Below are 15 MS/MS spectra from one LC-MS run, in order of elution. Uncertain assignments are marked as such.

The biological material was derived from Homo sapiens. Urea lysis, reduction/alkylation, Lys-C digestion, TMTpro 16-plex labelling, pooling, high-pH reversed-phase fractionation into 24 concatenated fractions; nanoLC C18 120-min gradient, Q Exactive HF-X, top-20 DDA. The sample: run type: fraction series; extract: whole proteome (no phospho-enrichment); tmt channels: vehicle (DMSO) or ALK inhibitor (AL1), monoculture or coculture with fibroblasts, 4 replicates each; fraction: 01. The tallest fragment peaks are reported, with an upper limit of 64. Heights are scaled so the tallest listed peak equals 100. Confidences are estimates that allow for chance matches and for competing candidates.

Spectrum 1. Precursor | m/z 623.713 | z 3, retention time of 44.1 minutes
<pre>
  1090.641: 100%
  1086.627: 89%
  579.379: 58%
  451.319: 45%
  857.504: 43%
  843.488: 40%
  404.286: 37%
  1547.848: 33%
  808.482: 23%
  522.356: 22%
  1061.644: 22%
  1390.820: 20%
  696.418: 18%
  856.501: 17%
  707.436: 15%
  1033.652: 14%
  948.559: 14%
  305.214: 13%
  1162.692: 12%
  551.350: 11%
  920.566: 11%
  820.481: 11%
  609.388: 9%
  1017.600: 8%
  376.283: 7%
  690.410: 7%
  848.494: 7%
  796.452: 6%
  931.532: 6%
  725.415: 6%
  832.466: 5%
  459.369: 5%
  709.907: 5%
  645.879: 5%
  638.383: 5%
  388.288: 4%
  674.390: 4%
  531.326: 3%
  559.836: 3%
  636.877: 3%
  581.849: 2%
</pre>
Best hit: (+304.21)-MRVTGVITQGAK(+304.21) (0.99)
Intensity explained: 37%; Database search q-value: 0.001; From protein: EGF-like repeat and discoidin I-like domain-containing protein 3 (EDIL3, O43854); Organism: Homo sapiens
Annotated peaks: 579.379 y3 | 451.319 y1 | 808.482 y5 | 522.356 y2 | 1061.644 b7 | 707.436 y4 | 1033.652 a7 | 948.559 b6 | 305.214 cleaved tag | 1162.692 b8 | 920.566 a6 | 690.410 y4-17 | 931.532 b6-17 | 832.466 b5-17 | 709.907 b11^2+ | 645.879 b9^2+ | 674.390 b10^2+ | 531.326 b7^2+ | 636.877 b9-18^2+ | 581.849 b8^2+

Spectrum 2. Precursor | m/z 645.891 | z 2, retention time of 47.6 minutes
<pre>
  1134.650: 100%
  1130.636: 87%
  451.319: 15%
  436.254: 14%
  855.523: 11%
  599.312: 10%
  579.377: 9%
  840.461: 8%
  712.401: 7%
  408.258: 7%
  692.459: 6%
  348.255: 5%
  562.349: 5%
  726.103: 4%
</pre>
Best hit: (+42.01)-ERASLIQK(+304.21) (0.90)
Intensity explained: 21%; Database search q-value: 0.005; From protein: 14-3-3 protein sigma (SFN, P31947); Organism: Homo sapiens
Annotated peaks: 451.319 y1 | 599.312 b5 | 579.377 y2 | 840.461 b7 | 712.401 b6 | 692.459 y3 | 562.349 y2-17

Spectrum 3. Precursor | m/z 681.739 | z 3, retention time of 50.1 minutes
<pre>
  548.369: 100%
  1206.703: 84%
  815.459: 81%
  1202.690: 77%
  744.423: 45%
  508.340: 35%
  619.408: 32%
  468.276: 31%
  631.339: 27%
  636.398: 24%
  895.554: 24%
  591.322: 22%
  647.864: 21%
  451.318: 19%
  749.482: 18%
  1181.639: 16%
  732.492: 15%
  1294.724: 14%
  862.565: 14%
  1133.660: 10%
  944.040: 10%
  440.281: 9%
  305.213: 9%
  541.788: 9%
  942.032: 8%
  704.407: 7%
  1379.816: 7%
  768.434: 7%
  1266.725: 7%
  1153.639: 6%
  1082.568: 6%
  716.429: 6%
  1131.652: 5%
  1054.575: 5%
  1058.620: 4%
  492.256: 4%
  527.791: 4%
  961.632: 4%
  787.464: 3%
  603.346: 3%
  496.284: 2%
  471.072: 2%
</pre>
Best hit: (+304.21)-RAYQC(+57.02)VVLLQGK(+304.21) (0.99)
Intensity explained: 30%; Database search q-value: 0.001; From protein: Arginine--tRNA ligase, cytoplasmic (RARS1, P54136); Organism: Homo sapiens
Annotated peaks: 508.340 y2 | 636.398 y3 | 591.322 b7^2+ | 647.864 b8^2+ | 451.318 y1 | 749.482 y4 | 1181.639 b7 | 1294.724 b8 | 862.565 y5 | 305.213 cleaved tag | 541.788 b6^2+ | 704.407 b9^2+ | 768.434 b10^2+ | 1266.725 a8 | 1153.639 a7 | 1082.568 b6 | 1054.575 a6 | 492.256 b5^2+ | 961.632 y6

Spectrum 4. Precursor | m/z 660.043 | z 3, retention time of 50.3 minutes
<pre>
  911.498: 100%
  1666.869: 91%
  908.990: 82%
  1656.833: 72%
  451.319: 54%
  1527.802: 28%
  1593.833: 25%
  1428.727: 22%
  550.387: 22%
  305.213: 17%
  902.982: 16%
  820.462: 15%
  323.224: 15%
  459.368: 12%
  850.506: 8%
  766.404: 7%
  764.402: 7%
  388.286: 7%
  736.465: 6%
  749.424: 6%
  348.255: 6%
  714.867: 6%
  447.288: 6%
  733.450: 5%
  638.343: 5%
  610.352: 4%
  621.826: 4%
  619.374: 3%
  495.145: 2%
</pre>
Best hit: (+304.21)-AAYRAYQNWVK(+304.21) (0.99)
Intensity explained: 32%; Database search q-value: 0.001; From protein: Endothelin-converting enzyme 1 (ECE1, P42892); Organism: Homo sapiens
Annotated peaks: 451.319 y1 | 1527.802 b10 | 1428.727 b9 | 550.387 y2 | 305.213 cleaved tag | 820.462 b5-17 | 850.506 y4 | 764.402 b10^2+ | 736.465 y3 | 749.424 b4-17 | 348.255 a1 | 714.867 b9^2+ | 447.288 b2 | 610.352 b3 | 621.826 b8^2+

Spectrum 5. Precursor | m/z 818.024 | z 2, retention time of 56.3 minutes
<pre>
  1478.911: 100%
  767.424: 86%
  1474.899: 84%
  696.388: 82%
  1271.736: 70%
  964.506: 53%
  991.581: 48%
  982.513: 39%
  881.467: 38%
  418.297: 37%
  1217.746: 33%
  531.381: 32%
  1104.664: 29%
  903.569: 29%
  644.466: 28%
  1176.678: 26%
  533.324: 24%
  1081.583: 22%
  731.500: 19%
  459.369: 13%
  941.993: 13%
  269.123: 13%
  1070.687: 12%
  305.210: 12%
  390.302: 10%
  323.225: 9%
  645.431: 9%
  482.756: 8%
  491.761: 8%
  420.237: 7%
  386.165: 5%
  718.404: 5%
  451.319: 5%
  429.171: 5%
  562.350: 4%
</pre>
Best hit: (+304.21)-LILQGNQIK(+304.21) (0.95)
Intensity explained: 22%; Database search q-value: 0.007; From protein: Leucine-rich repeats and immunoglobulin-like domains protein 2 (LRIG2, O94898); Organism: Homo sapiens
Annotated peaks: 991.581 y6 | 418.297 b1 | 1217.746 y8 | 531.381 b2 | 1104.664 y7 | 644.466 b3 | 390.302 a1 | 451.319 y1

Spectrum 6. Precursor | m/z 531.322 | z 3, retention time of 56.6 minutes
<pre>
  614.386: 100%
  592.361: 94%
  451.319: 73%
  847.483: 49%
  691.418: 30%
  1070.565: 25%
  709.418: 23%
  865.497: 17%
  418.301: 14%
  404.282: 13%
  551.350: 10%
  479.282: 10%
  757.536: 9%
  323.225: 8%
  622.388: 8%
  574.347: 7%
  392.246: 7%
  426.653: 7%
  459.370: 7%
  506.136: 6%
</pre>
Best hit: (+304.21)-SSLVSSLYK(+304.21) (0.99)
Intensity explained: 75%; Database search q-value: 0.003; From protein: Hyccin (HYCC1, Q9BYI3); Organism: Homo sapiens
Annotated peaks: 614.386 y2 | 592.361 b3 | 451.319 y1 | 847.483 b6-18 | 691.418 b4 | 865.497 b6 | 479.282 b2 | 574.347 b3-18 | 392.246 b1

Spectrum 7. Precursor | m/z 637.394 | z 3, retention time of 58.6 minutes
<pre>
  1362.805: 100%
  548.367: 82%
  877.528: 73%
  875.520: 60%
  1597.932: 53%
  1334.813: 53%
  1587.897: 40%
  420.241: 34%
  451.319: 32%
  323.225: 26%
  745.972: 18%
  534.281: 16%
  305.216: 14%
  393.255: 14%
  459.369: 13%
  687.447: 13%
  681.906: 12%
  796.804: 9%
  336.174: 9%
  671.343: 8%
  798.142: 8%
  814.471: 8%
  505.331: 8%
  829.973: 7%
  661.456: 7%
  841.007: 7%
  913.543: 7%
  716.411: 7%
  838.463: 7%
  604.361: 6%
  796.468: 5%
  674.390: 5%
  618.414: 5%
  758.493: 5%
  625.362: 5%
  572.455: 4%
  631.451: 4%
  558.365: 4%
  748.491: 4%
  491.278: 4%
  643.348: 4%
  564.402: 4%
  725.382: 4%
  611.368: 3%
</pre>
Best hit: (+304.21)-DALARVYGVIPK(+304.21) (0.99)
Intensity explained: 47%; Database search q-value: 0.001; From protein: Ribonuclease T2 (RNASET2, O00584); Organism: Homo sapiens
Annotated peaks: 1362.805 b10 | 548.367 y2 | 1334.813 a10 | 420.241 b1 | 451.319 y1 | 745.972 y11^2+ | 305.216 cleaved tag | 681.906 b10^2+ | 814.471 b5-17 | 661.456 y3 | 913.543 b6-17 | 604.361 b3 | 625.362 b9^2+ | 491.278 b2

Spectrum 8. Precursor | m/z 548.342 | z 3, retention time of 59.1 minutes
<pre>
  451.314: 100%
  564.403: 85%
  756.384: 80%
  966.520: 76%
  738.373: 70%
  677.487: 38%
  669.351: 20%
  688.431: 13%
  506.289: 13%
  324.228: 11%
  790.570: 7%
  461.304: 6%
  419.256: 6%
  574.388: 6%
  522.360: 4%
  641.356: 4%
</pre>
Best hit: (+304.21)-NSYSPLLLK(+304.21) (0.90)
Intensity explained: 94%; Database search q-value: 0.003; From protein: NPC intracellular cholesterol transporter 1 (NPC1, O15118); Organism: Homo sapiens
Annotated peaks: 451.314 y1 | 564.403 y2 | 756.384 b4 | 966.520 b6 | 738.373 b4-18 | 677.487 y3 | 669.351 b3 | 506.289 b2 | 324.228 internal PLL | 790.570 y4 | 419.256 b1 | 641.356 a3

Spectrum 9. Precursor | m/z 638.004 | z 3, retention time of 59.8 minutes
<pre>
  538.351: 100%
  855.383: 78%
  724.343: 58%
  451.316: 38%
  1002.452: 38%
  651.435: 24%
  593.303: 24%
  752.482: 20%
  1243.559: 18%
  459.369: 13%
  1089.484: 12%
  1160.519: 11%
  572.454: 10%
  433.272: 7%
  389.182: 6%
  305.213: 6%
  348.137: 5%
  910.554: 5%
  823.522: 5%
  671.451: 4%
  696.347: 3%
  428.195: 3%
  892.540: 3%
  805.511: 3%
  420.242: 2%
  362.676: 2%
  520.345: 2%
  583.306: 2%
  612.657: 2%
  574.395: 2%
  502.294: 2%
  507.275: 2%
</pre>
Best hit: (+304.21)-QC(+57.02)MMFSATLSK(+304.21) (0.99)
Intensity explained: 89%; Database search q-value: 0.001; From protein: ATP-dependent RNA helicase DDX39A (DDX39A, O00148); Organism: Homo sapiens
Annotated peaks: 538.351 y2 | 855.383 b4 | 724.343 b3 | 451.316 y1 | 1002.452 b5 | 651.435 y3 | 593.303 b2 | 752.482 y4 | 1243.559 b8-18 | 1089.484 b6 | 1160.519 b7 | 433.272 b1 | 305.213 cleaved tag | 910.554 y6 | 823.522 y5 | 696.347 a3 | 892.540 y6-18 | 805.511 y5-18 | 520.345 y2-18

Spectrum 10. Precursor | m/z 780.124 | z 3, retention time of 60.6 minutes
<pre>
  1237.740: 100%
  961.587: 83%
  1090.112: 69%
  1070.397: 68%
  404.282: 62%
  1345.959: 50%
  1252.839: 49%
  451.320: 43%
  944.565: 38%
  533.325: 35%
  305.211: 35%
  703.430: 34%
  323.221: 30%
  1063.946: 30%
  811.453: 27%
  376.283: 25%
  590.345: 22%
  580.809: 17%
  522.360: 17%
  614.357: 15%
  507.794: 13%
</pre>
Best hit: (+304.21)-VEGLQAQALYPWRAK(+304.21) (0.99)
Intensity explained: 53%; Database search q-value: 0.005; From protein: Intersectin-1 (ITSN1, Q15811); Organism: Homo sapiens
Annotated peaks: 1237.740 y7 | 961.587 y5 | 404.282 b1 | 451.320 y1 | 944.565 y5-17 | 533.325 b2 | 703.430 b4 | 376.283 a1 | 590.345 b3 | 522.360 y2

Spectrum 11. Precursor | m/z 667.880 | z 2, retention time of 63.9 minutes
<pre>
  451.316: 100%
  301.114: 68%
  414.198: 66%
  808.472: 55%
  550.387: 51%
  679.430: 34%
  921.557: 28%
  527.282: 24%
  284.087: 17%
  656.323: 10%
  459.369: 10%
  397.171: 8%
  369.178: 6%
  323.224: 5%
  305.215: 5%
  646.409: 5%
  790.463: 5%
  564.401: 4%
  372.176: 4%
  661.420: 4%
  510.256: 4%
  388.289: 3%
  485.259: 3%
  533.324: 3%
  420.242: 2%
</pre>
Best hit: no reliable match

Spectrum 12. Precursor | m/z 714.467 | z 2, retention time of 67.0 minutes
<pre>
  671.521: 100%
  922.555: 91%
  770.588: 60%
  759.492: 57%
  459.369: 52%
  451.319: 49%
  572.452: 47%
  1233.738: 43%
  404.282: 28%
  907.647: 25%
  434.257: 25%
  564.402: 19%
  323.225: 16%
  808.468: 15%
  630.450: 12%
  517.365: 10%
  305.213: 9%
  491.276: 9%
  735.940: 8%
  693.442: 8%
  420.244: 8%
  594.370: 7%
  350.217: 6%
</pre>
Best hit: not identified

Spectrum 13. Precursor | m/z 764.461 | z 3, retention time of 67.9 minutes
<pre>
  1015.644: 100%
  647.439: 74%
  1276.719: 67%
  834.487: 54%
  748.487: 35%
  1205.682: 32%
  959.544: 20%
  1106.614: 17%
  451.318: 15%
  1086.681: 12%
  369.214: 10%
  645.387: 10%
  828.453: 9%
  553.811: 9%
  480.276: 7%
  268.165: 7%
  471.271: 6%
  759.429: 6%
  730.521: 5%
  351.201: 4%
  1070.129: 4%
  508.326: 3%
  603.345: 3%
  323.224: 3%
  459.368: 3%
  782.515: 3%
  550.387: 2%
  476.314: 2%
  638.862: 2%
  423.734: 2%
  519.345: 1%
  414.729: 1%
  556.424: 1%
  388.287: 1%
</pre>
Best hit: (+304.21)-GSPVNSLFVAPAVTPVK(+304.21) (0.99)
Intensity explained: 79%; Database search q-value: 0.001; From protein: Cyclic GMP-AMP phosphodiesterase SMPDL3A (SMPDL3A, Q92484); Organism: Homo sapiens
Annotated peaks: 1015.644 y7 | 647.439 y3 | 1276.719 b10 | 748.487 y4 | 1205.682 b9 | 959.544 b7 | 1106.614 b8 | 451.318 y1 | 1086.681 y8 | 369.214 internal PAVT | 645.387 b4 | 828.453 b6-18 | 268.165 internal VAP | 759.429 b5 | 508.326 y7^2+ | 550.387 y2

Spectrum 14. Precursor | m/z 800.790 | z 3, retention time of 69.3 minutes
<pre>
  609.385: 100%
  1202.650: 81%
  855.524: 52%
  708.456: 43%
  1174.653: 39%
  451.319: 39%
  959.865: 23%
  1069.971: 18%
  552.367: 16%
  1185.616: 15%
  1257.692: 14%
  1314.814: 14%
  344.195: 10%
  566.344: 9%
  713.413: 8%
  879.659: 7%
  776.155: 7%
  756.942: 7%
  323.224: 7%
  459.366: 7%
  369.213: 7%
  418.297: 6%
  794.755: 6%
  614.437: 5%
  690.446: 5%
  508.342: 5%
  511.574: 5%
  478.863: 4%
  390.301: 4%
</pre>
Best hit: (+304.21)-LPREDGMVPFVFVGTK(+304.21) (0.90)
Intensity explained: 73%; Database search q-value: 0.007; From protein: RNA-binding protein FXR1 (FXR1, P51114); Organism: Homo sapiens
Annotated peaks: 609.385 y3 | 1202.650 b8 | 855.524 y5 | 708.456 y4 | 1174.653 a8 | 451.319 y1 | 552.367 y2 | 1185.616 b8-17 | 344.195 internal VPF | 418.297 b1 | 690.446 y4-18 | 390.301 a1

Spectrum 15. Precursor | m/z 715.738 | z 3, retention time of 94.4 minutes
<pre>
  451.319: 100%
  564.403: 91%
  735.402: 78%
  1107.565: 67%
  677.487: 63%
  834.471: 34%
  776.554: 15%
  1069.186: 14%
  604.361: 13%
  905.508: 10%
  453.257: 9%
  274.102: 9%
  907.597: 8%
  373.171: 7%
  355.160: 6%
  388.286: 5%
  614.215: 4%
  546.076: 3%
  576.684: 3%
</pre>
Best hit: (+304.21)-DLAMVASDMMVLLK(+304.21) (0.99)
Intensity explained: 92%; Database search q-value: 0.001; From protein: Retinoid-inducible serine carboxypeptidase (SCPEP1, Q9HB40); Organism: Homo sapiens
Annotated peaks: 451.319 y1 | 564.403 y2 | 735.402 b4 | 1107.565 b8 | 677.487 y3 | 834.471 b5 | 776.554 y4 | 604.361 b3 | 905.508 b6 | 274.102 internal ASD | 907.597 y5 | 373.171 internal VASD